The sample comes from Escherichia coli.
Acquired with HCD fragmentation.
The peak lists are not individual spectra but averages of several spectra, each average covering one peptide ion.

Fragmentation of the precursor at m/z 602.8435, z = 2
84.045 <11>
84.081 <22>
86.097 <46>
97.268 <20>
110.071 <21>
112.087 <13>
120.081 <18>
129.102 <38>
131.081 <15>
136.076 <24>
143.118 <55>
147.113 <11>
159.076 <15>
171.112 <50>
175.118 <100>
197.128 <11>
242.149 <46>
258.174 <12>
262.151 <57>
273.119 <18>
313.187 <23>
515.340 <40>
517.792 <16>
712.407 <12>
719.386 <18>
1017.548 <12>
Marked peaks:
175.118,y1+ +R
515.340,y4+ +IAR
517.792,y9++
171.112,b2+ +AV
242.149,b3+ +A
313.187,b4+ +A
712.407,y6-NH3+
1017.548,y9-NH3+
143.118,a2+
86.097,imm L/I
112.087,imm R-NH3
136.076,imm Y
Leading candidate: AVAAYVDIARR
Conf.: secure, 99%
Modifications: none | Monoisotopic mass: 1203.6724 Da | Cleavages seen: 5 of 10 | Organism: Escherichia coli